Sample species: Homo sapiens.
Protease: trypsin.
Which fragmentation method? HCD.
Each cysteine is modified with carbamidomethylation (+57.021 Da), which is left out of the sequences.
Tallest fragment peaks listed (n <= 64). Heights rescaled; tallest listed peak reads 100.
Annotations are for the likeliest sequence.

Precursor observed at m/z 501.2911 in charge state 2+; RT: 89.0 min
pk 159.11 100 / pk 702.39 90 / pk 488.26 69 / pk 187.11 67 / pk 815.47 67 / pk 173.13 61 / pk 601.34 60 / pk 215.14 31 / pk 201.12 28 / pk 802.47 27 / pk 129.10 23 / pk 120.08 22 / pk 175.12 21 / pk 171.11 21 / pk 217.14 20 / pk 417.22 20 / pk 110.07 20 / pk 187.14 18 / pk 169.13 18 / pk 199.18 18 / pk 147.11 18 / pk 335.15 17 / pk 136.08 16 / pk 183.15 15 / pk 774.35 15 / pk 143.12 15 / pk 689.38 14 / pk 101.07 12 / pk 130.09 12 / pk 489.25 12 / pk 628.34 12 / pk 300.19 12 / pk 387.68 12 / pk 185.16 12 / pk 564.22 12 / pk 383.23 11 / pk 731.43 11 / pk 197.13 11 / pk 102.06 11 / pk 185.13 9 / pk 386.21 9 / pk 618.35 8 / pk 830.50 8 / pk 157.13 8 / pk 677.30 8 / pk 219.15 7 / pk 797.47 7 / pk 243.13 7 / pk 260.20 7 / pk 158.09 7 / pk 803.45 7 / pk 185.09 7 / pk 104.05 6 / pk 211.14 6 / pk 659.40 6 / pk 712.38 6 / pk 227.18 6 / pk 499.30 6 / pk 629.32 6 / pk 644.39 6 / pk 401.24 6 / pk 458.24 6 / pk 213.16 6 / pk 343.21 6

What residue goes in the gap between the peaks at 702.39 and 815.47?
The interval measures 113.08 and matches leucine or isoleucine (L/I), residue mass 113.08.

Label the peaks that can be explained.
157.13 int(LA-28), 158.09 y1-17, 159.11 a2, 175.12 y1, 185.13 int(LA), 185.16 int(VL-28), 187.11 b2, 187.14 int(LT-28), 197.13 int(LT-18), 213.16 int(VL), 215.14 int(LT), 300.19 b3, 383.23 b4-18, 401.24 b4, 417.22 y4, 488.26 y5, 601.34 y6, 702.39 y7, 797.47 y8-18, 815.47 y8

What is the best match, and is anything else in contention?
SVLTLANAGR [firm]

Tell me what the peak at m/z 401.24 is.
The signal at m/z 401.24 is annotated b4: the first 4 residues (SVLT), charge 1+.

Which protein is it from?
Serine/threonine-protein kinase SMG1 (SMG1, Q96Q15), residues 1145 to 1154.

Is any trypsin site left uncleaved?
No missed sites.